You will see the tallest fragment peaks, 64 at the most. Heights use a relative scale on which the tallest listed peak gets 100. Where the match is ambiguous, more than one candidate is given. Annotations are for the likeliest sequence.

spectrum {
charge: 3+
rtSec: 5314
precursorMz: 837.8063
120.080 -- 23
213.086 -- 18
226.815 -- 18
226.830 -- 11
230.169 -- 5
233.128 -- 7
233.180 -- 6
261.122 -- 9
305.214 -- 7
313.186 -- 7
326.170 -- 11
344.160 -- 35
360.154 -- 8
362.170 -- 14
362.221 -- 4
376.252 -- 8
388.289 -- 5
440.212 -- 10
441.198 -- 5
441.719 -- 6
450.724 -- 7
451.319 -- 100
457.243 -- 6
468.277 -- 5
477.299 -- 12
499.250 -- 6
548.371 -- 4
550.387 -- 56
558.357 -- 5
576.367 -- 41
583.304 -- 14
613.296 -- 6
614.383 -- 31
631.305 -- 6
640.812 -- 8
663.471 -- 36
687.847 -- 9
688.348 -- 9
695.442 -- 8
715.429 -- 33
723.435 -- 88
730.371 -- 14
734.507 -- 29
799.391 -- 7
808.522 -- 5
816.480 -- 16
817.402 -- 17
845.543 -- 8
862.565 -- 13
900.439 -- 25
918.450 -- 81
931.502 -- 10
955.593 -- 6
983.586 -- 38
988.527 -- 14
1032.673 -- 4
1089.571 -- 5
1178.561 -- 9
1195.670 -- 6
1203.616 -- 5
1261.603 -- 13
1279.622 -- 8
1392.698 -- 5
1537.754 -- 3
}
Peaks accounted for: 451.32 y1 +K(tmtpro), 550.39 y2 +V, 663.47 y3 +L, 734.51 y4 +A, 862.57 y5 +Q, 1032.67 y7 +GI, 468.28 b1 +(tmtpro)-Y, 583.30 b2 +D, 730.37 b3 +F, 817.40 b4 +S, 918.45 b5 +T, 1178.56 b7 +PY, 1279.62 b8 +T, 1392.70 b9 +I, 845.54 y5-NH3, 799.39 b4-H2O, 900.44 b5-H2O, 1261.60 b8-H2O, 233.13 int. PY-CO, 261.12 int. PY, 313.19 int. IQA, 344.16 int. TPY-H2O, 362.17 int. TPY, 120.08 immonium F, 305.21 whole tag
Rank 1: (tmtpro)-YDFSTPYTISGIQALVK(tmtpro)
Assignment confidence: almost certain
Competing matches: nothing close
Mods: a TMTpro tag on the N-terminus and a TMTpro tag on K17
Molecular formula: C105[13C]14H185N21[15N]4O33
Calculated monoisotopic mass: 2510.3918 Da
Matched intensity: 52%
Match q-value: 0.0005
Observed mass: 2510.397 Da
Residues whose order the peaks leave open: P6-Y7, G11-I12

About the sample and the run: Protease for the digest: trypsin. Acquisition was done on Orbitrap Fusion Lumos.